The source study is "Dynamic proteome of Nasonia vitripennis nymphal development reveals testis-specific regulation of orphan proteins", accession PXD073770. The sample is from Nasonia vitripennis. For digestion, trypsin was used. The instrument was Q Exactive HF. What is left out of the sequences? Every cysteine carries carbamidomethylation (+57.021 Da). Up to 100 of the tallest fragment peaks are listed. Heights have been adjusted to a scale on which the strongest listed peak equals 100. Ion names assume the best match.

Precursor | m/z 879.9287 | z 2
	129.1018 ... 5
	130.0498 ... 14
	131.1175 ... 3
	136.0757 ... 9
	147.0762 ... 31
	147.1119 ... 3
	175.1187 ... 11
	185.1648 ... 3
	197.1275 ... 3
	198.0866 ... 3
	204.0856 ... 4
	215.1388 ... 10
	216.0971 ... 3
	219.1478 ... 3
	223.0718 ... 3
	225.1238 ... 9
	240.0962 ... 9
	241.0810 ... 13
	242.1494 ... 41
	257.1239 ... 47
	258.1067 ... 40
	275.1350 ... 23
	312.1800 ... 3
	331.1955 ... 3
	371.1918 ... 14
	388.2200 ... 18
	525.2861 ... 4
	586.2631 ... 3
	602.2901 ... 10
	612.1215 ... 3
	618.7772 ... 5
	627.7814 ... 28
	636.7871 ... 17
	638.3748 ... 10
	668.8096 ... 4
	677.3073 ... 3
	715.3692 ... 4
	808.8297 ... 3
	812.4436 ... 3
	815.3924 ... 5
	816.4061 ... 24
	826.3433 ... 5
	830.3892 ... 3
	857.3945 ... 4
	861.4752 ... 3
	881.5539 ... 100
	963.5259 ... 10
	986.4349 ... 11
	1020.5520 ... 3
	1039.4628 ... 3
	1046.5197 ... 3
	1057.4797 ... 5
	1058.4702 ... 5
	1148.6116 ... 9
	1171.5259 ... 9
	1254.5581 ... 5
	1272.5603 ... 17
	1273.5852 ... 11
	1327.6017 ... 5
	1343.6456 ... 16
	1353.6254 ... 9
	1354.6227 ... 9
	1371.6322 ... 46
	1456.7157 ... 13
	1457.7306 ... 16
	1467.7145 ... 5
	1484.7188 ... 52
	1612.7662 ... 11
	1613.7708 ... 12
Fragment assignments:
  130.05 y1-NH3
  147.08 y1
  198.09 internal NT-H2O
  215.14 a2
  216.10 internal NT
  225.12 b2-H2O
  242.15 internal LQ
  257.12 y2-H2O
  258.11 y2-NH3
  275.14 y2
  371.19 y3-NH3
  388.22 y3
  586.26 b10^2
  627.78 b11-H2O^2
  636.79 b11^2
  677.31 b12-H2O^2
  815.39 y14^2
  857.39 b7
  986.43 b8
  1039.46 b9-H2O
  1057.48 b9
  1171.53 b10
  1254.56 b11-H2O
  1272.56 b11
  1343.65 a12
  1353.63 b12-H2O
  1354.62 b12-NH3
  1371.63 b12
  1456.72 a13
  1457.73 a13+i
  1467.71 b13-NH3
  1484.72 b13
  1612.77 b14
  1613.77 b14+i
Potential peptides:
1) ELEEERAEANTVLQQ: 98%
Modifications: none; Mass error: -0.2 ppm; Intensity explained: 64%; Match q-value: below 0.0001; Source protein: Malate dehydrogenase (100119291, A0A7M7G6L7); Taxon: Nasonia vitripennis; Residues whose order the peaks leave open: L2-A7